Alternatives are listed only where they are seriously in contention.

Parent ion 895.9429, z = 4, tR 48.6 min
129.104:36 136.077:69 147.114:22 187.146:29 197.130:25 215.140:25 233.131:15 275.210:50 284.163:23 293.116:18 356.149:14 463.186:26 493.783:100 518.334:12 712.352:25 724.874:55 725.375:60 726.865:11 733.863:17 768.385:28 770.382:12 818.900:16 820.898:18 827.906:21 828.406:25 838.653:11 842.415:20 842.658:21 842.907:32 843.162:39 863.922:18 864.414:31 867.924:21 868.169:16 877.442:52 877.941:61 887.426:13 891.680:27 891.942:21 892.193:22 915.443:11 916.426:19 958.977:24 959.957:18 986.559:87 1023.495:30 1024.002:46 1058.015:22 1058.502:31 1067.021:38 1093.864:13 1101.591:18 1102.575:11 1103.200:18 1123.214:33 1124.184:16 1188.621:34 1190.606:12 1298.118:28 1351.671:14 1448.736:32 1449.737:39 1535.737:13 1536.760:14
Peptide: ITSPDKPRPMPMDTSVYESPYSDPEELKDKK (high)
Modified residues: none
Cleavages seen: 14 of 30
Protein: Tyrosine-protein kinase ZAP-70 (ZAP70, P43403)
Protein's organism: Homo sapiens
Observed mass: 3579.742 Da
Order taken from the database: I1-T2, P4-D13, T14-S15, P20-Y21, P24-L27, K28-D29
Fragment ions: 147.114 -> y1, 275.210 -> y2, 518.334 -> y4, 986.559 -> y8, 493.783 -> y8²⁺, 1101.591 -> y9, 1188.621 -> y10, 1448.736 -> y12, 724.874 -> y12²⁺, 768.385 -> y13²⁺, 1058.015 -> y18²⁺, 1093.864 -> y28³⁺, 215.140 -> b2, 733.863 -> b13²⁺, 827.906 -> b15²⁺, 877.442 -> b16²⁺, 958.977 -> b17²⁺, 1023.495 -> b18²⁺, 1067.021 -> b19²⁺, 129.104 -> y1-H2O, 197.130 -> b2-H2O, 284.163 -> b3-H2O, 818.900 -> b15-H2O²⁺, 1058.502 -> b19-NH3²⁺, 187.146 -> a2, 891.680 -> p-NH3⁴⁺, 293.116 -> int. YE, 356.149 -> int. PEE, 463.186 -> int. PYSD, 712.352 -> int. PEELKD, 136.077 -> imm Y, 725.375 -> y12²⁺+i, 828.406 -> b15²⁺+i, 877.941 -> b16²⁺+i, 1024.002 -> b18²⁺+i, 1449.737 -> y12+i

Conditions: Material from Homo sapiens was analysed. Sample details: extract: whole proteome; method: triplex SILAC (light/medium/heavy), basic reversed-phase fractionation, Q Exactive; silac mix: light lenalidomide 1 uM, medium lenalidomide 10 uM, heavy DMSO; fraction: 01. Enzyme: trypsin. The method of fragmentation was HCD.